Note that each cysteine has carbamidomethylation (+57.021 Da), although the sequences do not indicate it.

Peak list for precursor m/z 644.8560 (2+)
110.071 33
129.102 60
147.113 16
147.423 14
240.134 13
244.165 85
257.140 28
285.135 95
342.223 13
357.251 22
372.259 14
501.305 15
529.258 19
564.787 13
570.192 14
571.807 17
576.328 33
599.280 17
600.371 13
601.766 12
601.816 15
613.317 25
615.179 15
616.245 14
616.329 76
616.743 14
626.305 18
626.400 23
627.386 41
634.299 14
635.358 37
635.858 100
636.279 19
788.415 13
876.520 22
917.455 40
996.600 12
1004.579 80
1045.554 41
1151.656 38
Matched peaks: 147.113 (y1) | 244.165 (y2) | 372.259 (y3) | 501.305 (y4) | 600.371 (y5) | 876.520 (y7) | 1004.579 (y8) | 1151.656 (y9) | 576.328 (y9^2+) | 285.135 (b2) | 788.415 (b6) | 917.455 (b7) | 1045.554 (b8) | 571.807 (b9^2+) | 129.102 (y1-H2O) | 257.140 (a2) | 635.858 (precursor-H2O^2+) | 110.071 (immonium H)
Shortlist:
1. HFQYLVEKPK | 99%
Modified residues: none; Molecular formula: C62H93N15O15; Explained intensity: 62%; Bond coverage: 8 of 9; Measured neutral mass: 1287.697 Da; Order not shown by the fragments: Y4-L5

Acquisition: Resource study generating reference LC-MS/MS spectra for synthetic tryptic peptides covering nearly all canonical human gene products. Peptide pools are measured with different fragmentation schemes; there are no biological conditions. Recorded for this sample: run type: standard. Peptides were fragmented with HCD. These are synthetic peptides, not a digest.